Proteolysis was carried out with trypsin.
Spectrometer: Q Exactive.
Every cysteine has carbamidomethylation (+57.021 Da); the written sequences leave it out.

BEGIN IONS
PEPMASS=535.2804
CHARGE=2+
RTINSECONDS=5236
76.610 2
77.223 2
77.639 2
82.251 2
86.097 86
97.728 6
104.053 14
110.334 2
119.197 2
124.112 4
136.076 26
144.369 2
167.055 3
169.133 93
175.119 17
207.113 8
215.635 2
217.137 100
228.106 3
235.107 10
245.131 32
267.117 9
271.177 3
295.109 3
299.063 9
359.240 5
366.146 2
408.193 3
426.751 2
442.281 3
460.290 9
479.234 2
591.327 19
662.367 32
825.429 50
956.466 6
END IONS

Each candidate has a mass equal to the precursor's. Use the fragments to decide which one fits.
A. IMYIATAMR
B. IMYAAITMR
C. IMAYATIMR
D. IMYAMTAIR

Answer D: IMYAMTAIR.

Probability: 99%
Peak identities:
| m/z | ion |
|---|---|
| 175.119 | y1 |
| 359.240 | y3 |
| 460.290 | y4 |
| 591.327 | y5 |
| 662.367 | y6 |
| 825.429 | y7 |
| 956.466 | y8 |
| 245.131 | b2 |
| 408.193 | b3 |
| 479.234 | b4 |
| 271.177 | y2-NH3 |
| 442.281 | y4-H2O |
| 217.137 | a2 |
| 207.113 | internal-YA-CO |
| 235.107 | internal-YA |
| 267.117 | internal-MY-CO |
| 295.109 | internal-MY |
| 366.146 | internal-MYA |
| 86.097 | immonium L/I |
| 104.053 | immonium M |
| 136.076 | immonium Y |